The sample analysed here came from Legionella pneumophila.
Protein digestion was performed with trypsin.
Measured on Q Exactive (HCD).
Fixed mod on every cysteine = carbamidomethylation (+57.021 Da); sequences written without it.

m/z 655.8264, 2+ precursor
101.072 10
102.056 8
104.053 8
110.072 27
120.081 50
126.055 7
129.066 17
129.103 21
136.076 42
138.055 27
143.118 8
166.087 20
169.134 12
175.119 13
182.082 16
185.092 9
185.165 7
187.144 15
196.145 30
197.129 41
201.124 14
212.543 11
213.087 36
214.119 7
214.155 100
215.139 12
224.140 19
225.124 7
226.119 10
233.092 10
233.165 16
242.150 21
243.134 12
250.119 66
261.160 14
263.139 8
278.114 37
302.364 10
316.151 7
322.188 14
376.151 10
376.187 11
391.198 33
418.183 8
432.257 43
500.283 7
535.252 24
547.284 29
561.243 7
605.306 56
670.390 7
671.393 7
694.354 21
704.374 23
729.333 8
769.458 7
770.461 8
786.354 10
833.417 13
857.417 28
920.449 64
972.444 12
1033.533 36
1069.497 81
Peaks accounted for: 166.087 [y1] | 322.188 [y2] | 605.306 [y5] | 704.374 [y6] | 833.417 [y7] | 920.449 [y8] | 1033.533 [y9] | 278.114 [b2] | 391.198 [b3] | 250.119 [a2] | 316.151 [int. SEV] | 102.056 [imm. E] | 120.081 [imm. F] | 136.076 [imm. Y]
Candidate: NYLSEVPADRF
Conf.: firm, 99%
Monoisotopic mass: 1309.6303 Da
Mass error: +6.1 ppm
Cleavages seen: 7 of 10
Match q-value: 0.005
Precursor neutral mass: 1309.638 Da
Termini: one end was not made by the enzyme